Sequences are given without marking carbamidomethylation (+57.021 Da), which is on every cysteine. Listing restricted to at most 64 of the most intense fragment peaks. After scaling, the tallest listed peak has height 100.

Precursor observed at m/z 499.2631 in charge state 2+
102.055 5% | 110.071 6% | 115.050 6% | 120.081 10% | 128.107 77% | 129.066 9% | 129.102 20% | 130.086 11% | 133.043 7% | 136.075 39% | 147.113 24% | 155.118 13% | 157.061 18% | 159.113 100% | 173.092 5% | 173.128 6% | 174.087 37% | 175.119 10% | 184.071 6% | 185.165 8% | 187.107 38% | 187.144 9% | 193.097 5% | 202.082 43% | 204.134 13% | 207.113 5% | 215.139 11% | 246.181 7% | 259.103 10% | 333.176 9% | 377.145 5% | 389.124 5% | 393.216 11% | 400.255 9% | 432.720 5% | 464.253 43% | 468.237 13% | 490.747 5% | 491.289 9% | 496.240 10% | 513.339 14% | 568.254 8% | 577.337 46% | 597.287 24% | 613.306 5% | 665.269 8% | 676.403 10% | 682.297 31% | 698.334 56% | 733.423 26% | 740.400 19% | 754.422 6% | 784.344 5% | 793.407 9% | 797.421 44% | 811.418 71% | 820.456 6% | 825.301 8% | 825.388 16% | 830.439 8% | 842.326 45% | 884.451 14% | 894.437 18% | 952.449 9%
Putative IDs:
1. SVITTYEGK [99%]
Theoretical neutral mass: 996.5128 Da
Precursor error: -1.1 ppm
Intensity explained: 37%
Ions assigned: Imm-E 102.055, y1-H2O 129.102, y1-NH3 130.086, Imm-Y 136.075, y1 147.113, a2 159.113, b2 187.107, y2 204.134, y3 333.176, prec-NH3++ 490.747, y4 496.240, y5 597.287, y6 698.334, y7-H2O 793.407, y7 811.418

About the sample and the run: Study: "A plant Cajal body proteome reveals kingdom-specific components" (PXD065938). The sample under study is from Nicotiana benthamiana. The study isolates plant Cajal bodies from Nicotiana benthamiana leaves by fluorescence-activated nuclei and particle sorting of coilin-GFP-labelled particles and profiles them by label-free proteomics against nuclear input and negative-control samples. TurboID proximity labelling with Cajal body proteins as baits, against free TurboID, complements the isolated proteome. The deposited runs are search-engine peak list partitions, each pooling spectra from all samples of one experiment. Experimental condition: material: leaf nuclear fractions and isolated Cajal bodies; extract: fluorescence-activated sorted nuclei and particles, crosslink reversed; method: label-free, Orbitrap Exploris 480, top20 HCD; pooled peak list. The enzyme used for digestion was trypsin. These are deconvoluted peaks, so an ion of higher charge, the precursor included, can appear at its 1+ m/z.